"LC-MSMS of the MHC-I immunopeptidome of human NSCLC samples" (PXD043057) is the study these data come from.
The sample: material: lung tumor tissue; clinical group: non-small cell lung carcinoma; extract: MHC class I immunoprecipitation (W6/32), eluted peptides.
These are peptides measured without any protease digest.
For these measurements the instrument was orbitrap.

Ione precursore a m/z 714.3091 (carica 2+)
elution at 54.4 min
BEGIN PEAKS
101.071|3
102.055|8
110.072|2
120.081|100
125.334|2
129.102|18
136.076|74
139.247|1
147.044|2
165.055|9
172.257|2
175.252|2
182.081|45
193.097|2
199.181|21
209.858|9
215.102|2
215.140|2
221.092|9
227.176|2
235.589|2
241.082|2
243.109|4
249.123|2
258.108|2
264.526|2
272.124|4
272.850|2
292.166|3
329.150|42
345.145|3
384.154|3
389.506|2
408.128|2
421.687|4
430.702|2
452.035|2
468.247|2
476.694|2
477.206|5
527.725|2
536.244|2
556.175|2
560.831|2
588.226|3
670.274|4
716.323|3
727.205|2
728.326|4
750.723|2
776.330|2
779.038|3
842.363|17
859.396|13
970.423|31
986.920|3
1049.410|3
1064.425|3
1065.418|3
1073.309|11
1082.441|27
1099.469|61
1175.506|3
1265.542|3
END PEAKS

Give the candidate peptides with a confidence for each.
1. YGYKSENQEFY: 99%

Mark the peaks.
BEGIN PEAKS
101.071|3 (immonium Q)
102.055|8 (immonium E)
110.072|2 (unknown)
120.081|100 (immonium F)
125.334|2 (unknown)
129.102|18 (unknown)
136.076|74 (immonium Y)
139.247|1 (unknown)
147.044|2 (unknown)
165.055|9 (unknown)
172.257|2 (unknown)
175.252|2 (unknown)
182.081|45 (y1+)
193.097|2 (a2+)
199.181|21 (unknown)
209.858|9 (unknown)
215.102|2 (unknown)
215.140|2 (unknown)
221.092|9 (b2+)
227.176|2 (unknown)
235.589|2 (unknown)
241.082|2 (unknown)
243.109|4 (internal NQ)
249.123|2 (unknown)
258.108|2 (internal QE)
264.526|2 (unknown)
272.124|4 (unknown)
272.850|2 (unknown)
292.166|3 (internal YK)
329.150|42 (y2+)
345.145|3 (unknown)
384.154|3 (b3+)
389.506|2 (unknown)
408.128|2 (unknown)
421.687|4 (b7++)
430.702|2 (unknown)
452.035|2 (unknown)
468.247|2 (unknown)
476.694|2 (unknown)
477.206|5 (b8-NH3++)
527.725|2 (unknown)
536.244|2 (unknown)
556.175|2 (unknown)
560.831|2 (unknown)
588.226|3 (unknown)
670.274|4 (unknown)
716.323|3 (unknown)
727.205|2 (unknown)
728.326|4 (b6+)
750.723|2 (unknown)
776.330|2 (unknown)
779.038|3 (unknown)
842.363|17 (b7+)
859.396|13 (unknown)
970.423|31 (b8+)
986.920|3 (unknown)
1049.410|3 (unknown)
1064.425|3 (unknown)
1065.418|3 (unknown)
1073.309|11 (unknown)
1082.441|27 (b9-NH3+)
1099.469|61 (b9+)
1175.506|3 (unknown)
1265.542|3 (unknown)
END PEAKS

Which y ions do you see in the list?
y1 and y2.